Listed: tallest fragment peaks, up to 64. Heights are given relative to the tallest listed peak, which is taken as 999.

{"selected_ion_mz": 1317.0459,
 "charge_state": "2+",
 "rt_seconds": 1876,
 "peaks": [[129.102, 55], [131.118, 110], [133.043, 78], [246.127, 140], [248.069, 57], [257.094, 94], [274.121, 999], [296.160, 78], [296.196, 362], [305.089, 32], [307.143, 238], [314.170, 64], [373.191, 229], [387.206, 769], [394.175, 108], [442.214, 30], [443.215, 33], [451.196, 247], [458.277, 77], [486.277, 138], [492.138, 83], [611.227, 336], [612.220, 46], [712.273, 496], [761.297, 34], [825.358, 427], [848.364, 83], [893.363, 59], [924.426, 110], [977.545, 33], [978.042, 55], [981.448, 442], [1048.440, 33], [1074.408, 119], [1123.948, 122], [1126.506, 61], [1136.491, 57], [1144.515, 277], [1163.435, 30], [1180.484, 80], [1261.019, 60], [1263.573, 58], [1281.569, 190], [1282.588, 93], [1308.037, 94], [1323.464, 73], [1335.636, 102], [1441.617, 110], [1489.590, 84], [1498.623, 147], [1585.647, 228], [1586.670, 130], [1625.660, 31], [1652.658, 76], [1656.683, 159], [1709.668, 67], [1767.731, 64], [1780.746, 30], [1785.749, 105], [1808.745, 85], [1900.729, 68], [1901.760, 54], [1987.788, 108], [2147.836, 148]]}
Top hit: LC[Carbamidomethyl]LVC[Carbamidomethyl]SDEASGC[Carbamidomethyl]HYGVLTC[Carbamidomethyl]GSC[Carbamidomethyl]K
Confidence: 99%
Mods: carbamidomethylation on C2, carbamidomethylation on C5, carbamidomethylation on C12, carbamidomethylation on C19 and carbamidomethylation on C22
Elemental formula: C105H169N31O38S5
Monoisotopic mass: 2632.0848 Da
Share of listed intensity explained: 82%
Bonds covered: 19 of 22
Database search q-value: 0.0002
Protein: Glucocorticoid receptor (NR3C1, P04150)
Matched peaks: y2 at 307.143; y3 at 394.175; y4 at 451.196; y5 at 611.227; y6 at 712.273; y7 at 825.358; y8 at 924.426; y9 at 981.448; y10 at 1144.515; y11 at 1281.569; y12 at 1441.617; y13 at 1498.623; y14 at 1585.647; y15 at 1656.683; y16 at 1785.749; y16++ at 893.363; y18 at 1987.788; y19 at 2147.836; y19++ at 1074.408; y20++ at 1123.948; y21++ at 1180.484; b2 at 274.121; b3 at 387.206; b4 at 486.277; b7 at 848.364; b9 at 1048.440; b13 at 1489.590; b14 at 1652.658; b15 at 1709.668; b16 at 1808.745; y1-H2O at 129.102; y10-H2O at 1126.506; y11-H2O at 1263.573; y16-H2O at 1767.731; a2 at 246.127; a4 at 458.277; a16 at 1780.746; p-H2O++ at 1308.037; int(C[Carbamidomethyl]S) at 248.069; int(SGC[Carbamidomethyl]) at 305.089; int(C[Carbamidomethyl]LV) at 373.191; int(C[Carbamidomethyl]SDE) at 492.138; C(cam) immonium at 133.043

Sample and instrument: organism=Homo sapiens. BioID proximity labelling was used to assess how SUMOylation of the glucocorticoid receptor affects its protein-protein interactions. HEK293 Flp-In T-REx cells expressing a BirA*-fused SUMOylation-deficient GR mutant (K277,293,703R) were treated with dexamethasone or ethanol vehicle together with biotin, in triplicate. The sample: strain: Flp-In 293 T-REx; material: cells; genotype: BirA*-GR3KR SUMOylation-deficient glucocorticoid receptor (K277,293,703R), tetracycline-inducible; treatment: vehicle (ethanol); time: 6 h; extract: Strep-Tactin biotin pull-down. The peptides come from proteins digested with trypsin. The peptide ions were fragmented by HCD; the mass spectrometer was LTQ Orbitrap Elite.